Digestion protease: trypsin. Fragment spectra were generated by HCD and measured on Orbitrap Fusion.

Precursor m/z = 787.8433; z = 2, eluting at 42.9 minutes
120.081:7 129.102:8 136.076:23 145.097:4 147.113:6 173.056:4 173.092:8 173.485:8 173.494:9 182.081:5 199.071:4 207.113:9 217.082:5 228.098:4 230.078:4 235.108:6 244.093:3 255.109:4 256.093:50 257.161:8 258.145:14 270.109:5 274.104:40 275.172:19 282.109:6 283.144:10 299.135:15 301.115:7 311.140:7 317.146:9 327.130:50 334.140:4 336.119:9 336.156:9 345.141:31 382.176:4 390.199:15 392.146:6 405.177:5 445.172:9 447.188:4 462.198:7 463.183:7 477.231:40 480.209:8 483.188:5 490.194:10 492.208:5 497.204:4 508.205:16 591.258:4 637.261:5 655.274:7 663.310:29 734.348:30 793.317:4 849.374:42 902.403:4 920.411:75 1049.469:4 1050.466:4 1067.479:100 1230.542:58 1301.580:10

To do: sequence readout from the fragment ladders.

The uncharged mass of the precursor at m/z 787.8433 (2+) is 1573.672 Da.

The y-ion series, read from the C-terminus, with a start of 19.018 (water plus a proton):
y1 147.113: +128.095 = K
y2 275.172: +128.059 = Q
y3 390.199: +115.027 = D
y4 477.231: +87.032 = S
y5 663.310: +186.079 = W
y6 734.348: +71.038 = A
y7 849.374: +115.026 = D
y8 920.411: +71.037 = A
y9 1067.479: +147.068 = F
y10 1230.542: +163.063 = Y
y11 1301.580: +71.038 = A
Interval from the last y ion to the full peptide (MH+): 273.10 = possibly C(+57.02) + L/I, or S + W

b fragments, read from the N-terminus, starting with one proton (1.007):
b2 173.056: +172.049 = possibly D + G
b3 274.104: +101.048 = T
b4 345.141: +71.037 = A
b5 508.205: +163.064 = Y
b6 655.274: +147.069 = F

Combined: (172.049 Da)TAYFADAWSDQK. These steps give only the mass of each gap.

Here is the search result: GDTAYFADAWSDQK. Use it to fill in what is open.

Gap 172.049 -> GD (172.048)
Peptide mass: 1573.669 Da (calculated).

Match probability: 0.99
Annotated peaks:
147.113 → y1
275.172 → y2
390.199 → y3
477.231 → y4
663.310 → y5
734.348 → y6
849.374 → y7
920.411 → y8
1067.479 → y9
1230.542 → y10
1301.580 → y11
173.056 → b2
274.104 → b3
345.141 → b4
508.205 → b5
655.274 → b6
129.102 → y1-H2O
257.161 → y2-H2O
258.145 → y2-NH3
902.403 → y8-H2O
1049.469 → y9-H2O
256.093 → b3-H2O
327.130 → b4-H2O
490.194 → b5-H2O
637.261 → b6-H2O
317.146 → a4
480.209 → a5
145.097 → int TA-CO
173.092 → int TA
199.071 → int DT-H2O
207.113 → int AY-CO
217.082 → int DT
235.108 → int AY
244.093 → int DQ
283.144 → int YF-CO
311.140 → int YF
334.140 → int FAD
336.156 → int TAY
382.176 → int AYF
405.177 → int FADA
497.204 → int YFAD
120.081 → imm. F
136.076 → imm. Y
1050.466 → y9-H2O M+1